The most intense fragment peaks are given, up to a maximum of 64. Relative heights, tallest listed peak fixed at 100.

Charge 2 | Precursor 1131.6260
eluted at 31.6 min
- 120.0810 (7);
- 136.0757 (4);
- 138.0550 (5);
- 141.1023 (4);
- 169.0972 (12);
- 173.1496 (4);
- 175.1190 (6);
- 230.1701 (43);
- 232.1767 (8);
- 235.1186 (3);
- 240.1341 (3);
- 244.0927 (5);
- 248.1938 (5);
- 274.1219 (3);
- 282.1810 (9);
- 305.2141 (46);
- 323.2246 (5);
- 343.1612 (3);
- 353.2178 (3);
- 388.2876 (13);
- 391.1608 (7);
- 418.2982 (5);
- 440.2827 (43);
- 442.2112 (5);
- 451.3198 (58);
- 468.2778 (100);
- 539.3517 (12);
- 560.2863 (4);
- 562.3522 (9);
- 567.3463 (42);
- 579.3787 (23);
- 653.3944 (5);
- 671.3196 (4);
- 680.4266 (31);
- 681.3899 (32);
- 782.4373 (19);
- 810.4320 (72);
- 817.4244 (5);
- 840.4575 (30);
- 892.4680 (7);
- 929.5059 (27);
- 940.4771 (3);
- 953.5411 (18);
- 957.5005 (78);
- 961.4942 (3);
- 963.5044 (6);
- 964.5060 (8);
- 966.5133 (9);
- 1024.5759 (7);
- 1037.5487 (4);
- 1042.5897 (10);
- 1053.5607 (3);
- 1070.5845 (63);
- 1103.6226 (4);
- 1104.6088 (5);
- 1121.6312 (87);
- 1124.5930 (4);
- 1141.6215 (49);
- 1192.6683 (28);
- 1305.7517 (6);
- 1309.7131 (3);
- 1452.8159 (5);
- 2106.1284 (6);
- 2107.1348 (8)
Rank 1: (tmtpro)-YVNEFLAPALC(cam)TQK(tmtpro)
Posterior probability: 0.99
Close rivals: -
Mods: a TMTpro tag on the N-terminus, carbamidomethylation on C11 and a TMTpro tag on K14
Molecular formula: C91[13C]14H166N20[15N]4O28S
Mass error: -0.0 ppm
Bond coverage: 13 of 13
Taxon: Mus musculus
Measured neutral mass: 2261.237 Da
Order not shown by the fragments: none
Explained peaks: 120.0810 [imm F]; 136.0757 [imm Y]; 141.1023 [int. AP-CO]; 169.0972 [int. AP]; 240.1341 [int. APA]; 244.0927 [int. NE]; 274.1219 [int. LC(cam)]; 282.1810 [int. LAP]; 305.2141 [intact tag]; 343.1612 [int. VNE]; 353.2178 [int. LAPA]; 391.1608 [int. NEF]; 440.2827 [a1]; 442.2112 [int. PALC(cam)]; 451.3198 [y1]; 468.2778 [b1]; 539.3517 [a2]; 562.3522 [y2-NH3]; 567.3463 [b2]; 579.3787 [y2]; 653.3944 [a3]; 671.3196 [int. PALC(cam)TQ]; 680.4266 [y3]; 681.3899 [b3]; 782.4373 [y11-H2O²⁺]; 810.4320 [b4]; 840.4575 [y4]; 929.5059 [a5]; 940.4771 [b5-NH3]; 953.5411 [y5]; 957.5005 [b5]; 1024.5759 [y6]; 1042.5897 [a6]; 1053.5607 [b6-NH3]; 1070.5845 [b6]; 1103.6226 [y7-H2O]; 1104.6088 [y7-NH3]; 1121.6312 [y7]; 1124.5930 [b7-NH3]; 1141.6215 [b7]; 1192.6683 [y8]; 1305.7517 [y9]; 1309.7131 [b9]; 1452.8159 [y10]

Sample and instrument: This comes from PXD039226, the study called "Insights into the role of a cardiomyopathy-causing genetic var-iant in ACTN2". In terms of species, the sample is from Mus musculus. Sample details: strain: C57BL/6J; material: embryonic heart ventricle; time: embryonic day 15.5; multiplexed genotypes: wild type and homozygous Actn2 p.Met228Thr (6 each). The peptides come from proteins digested with trypsin. The instrument in this experiment was Q Exactive HF.